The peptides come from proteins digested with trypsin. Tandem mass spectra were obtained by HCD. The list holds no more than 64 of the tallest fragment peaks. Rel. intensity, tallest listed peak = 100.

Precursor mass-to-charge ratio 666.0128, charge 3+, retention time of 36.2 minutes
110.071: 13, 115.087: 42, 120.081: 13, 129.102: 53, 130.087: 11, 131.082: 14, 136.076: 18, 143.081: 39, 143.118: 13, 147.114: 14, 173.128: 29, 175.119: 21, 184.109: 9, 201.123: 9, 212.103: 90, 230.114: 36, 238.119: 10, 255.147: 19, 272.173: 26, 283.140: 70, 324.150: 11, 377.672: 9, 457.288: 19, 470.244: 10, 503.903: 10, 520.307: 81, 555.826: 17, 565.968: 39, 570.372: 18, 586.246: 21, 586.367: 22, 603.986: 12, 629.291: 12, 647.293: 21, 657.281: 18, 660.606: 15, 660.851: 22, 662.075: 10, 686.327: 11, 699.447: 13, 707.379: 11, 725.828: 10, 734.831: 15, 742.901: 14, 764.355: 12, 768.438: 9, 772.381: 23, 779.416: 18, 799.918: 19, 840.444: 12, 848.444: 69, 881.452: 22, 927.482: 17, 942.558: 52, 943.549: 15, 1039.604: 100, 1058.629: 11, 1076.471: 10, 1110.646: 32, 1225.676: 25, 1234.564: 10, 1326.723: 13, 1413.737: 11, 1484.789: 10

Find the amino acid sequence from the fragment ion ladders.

With m/z 666.0128 and charge 3+, the precursor has a neutral mass of 1995.017 Da.

The y series goes from the C-terminus, and its starting value is water plus a proton (19.018):
y1 175.119: +156.101 = R
y2 272.173: +97.054 = P
y4 457.288: +185.115 = maybe G + K; order not shown
y5 570.372: +113.084 = L/I
y(n) 942.558: +372.186 = a gap that this step does not resolve
y(n) 1039.604: +97.046 = P
y(n) 1110.646: +71.042 = A
y(n) 1225.676: +115.030 = D
y(n) 1326.723: +101.047 = T
y(n) 1413.737: +87.014 = S
y(n) 1484.789: +71.052 = A
Interval from the last y ion to the full peptide (MH+): 511.23 = a gap that this step does not resolve

b series (read from the N-terminus; start 1.007, a proton):
b2 143.081: +142.074 = a mass that would fit A + A
b3 230.114: +87.033 = S

The complement of y 1484.789 lies 282.13 from b 230.114: a gap that this step does not resolve

The steps fix [gap 142.074]S[gap 282.13]ASTDAP[gap 372.186]L[gap 185.115]PR, where a mass stands for residues that they leave open. L is written for L/I.

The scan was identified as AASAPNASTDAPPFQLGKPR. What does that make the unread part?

AA weighs 142.074, for the gap of 142.074.
APN weighs 282.133, for the gap of 282.13.
PFQ weighs 372.180, for the gap of 372.186.
GK weighs 185.116, for the gap of 185.115.
The peptide's calculated mass is 1995.017 Da.

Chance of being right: 99%
Ions assigned: 115.087 a2; 120.081 immonium F; 143.081 b2; 175.119 y1; 212.103 b3-H2O; 230.114 b3; 255.147 y2-NH3; 272.173 y2; 283.140 b4-H2O; 457.288 y4; 470.244 int PPFQ; 520.307 y9++; 555.826 y10++; 570.372 y5; 586.246 int PNASTD; 707.379 y13++; 742.901 y14++; 799.918 y15++; 848.444 y16++; 927.482 y18++; 942.558 y8; 1039.604 y9; 1110.646 y10; 1225.676 y11; 1326.723 y12; 1413.737 y13; 1484.789 y14